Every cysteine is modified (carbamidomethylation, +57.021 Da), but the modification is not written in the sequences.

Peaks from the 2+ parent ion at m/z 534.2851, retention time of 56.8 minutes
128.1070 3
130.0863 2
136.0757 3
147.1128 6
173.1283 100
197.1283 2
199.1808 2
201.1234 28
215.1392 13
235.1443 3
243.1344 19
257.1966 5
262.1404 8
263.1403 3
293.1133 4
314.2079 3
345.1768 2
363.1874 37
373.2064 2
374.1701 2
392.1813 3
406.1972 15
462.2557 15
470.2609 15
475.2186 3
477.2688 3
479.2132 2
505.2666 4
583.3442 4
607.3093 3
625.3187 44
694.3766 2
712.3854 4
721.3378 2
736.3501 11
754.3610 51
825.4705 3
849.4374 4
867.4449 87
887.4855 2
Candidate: SIIEYVTDK
Conf.: confident
PTMs: none
Elemental formula: C48H78N10O17
Theoretical neutral mass: 1066.5546 Da
Error: +0.9 ppm
Share of listed intensity explained: 90%
Backbone bonds with an ion: 7 of 8
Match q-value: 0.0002
Neutral mass: 1066.556 Da
Peptide ends: one end was not made by the enzyme
Annotated peaks: 147.1128 = y1+, 262.1404 = y2+, 363.1874 = y3+, 462.2557 = y4+, 625.3187 = y5+, 754.3610 = y6+, 867.4449 = y7+, 201.1234 = b2+, 314.2079 = b3+, 130.0863 = y1-NH3+, 345.1768 = y3-H2O+, 607.3093 = y5-H2O+, 736.3501 = y6-H2O+, 849.4374 = y7-H2O+, 173.1283 = a2+, 215.1392 = int IE-CO, 235.1443 = int YV-CO, 243.1344 = int IE, 263.1403 = int YV, 293.1133 = int EY, 374.1701 = int EYV-H2O, 392.1813 = int EYV, 406.1972 = int IEY, 479.2132 = int YVTD, 505.2666 = int IEYV, 136.0757 = imm Y

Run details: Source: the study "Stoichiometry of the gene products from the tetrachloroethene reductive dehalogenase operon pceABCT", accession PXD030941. Protease for the digest: trypsin. Source instrument: Orbitrap Exploris 480.